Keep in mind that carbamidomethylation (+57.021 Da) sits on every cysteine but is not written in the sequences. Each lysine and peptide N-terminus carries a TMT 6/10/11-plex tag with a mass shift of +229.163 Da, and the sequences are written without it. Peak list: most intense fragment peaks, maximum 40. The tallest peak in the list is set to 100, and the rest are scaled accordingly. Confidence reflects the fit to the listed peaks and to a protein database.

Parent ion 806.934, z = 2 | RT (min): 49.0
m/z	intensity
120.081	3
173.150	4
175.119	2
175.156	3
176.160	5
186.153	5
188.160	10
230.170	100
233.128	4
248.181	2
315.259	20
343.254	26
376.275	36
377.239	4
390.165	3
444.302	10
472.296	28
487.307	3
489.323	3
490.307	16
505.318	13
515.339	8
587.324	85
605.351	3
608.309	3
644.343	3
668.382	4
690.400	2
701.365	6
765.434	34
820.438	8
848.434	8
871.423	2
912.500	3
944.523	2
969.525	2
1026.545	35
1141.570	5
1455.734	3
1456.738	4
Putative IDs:
1. IEDM(+15.99)FNEIK	weak, 55%
2. IEDM(+15.99)FNIEK	very weak, 30%
Measured neutral mass: 1611.853 Da
Assignments, taking the likeliest candidate: 120.081 (Imm-F), 230.170 (whole tag), 315.259 (a1), 343.254 (b1), 376.275 (y1), 444.302 (a2), 472.296 (b2), 587.324 (b3), 1026.545 (y6), 1141.570 (y7)

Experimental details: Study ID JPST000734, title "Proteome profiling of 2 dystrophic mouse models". Species: Mus musculus. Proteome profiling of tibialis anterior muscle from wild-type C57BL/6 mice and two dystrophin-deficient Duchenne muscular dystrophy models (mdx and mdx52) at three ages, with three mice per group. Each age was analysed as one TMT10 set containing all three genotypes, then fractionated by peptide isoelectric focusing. For digestion, trypsin was used. How were the spectra acquired? On Q Exactive, using HCD.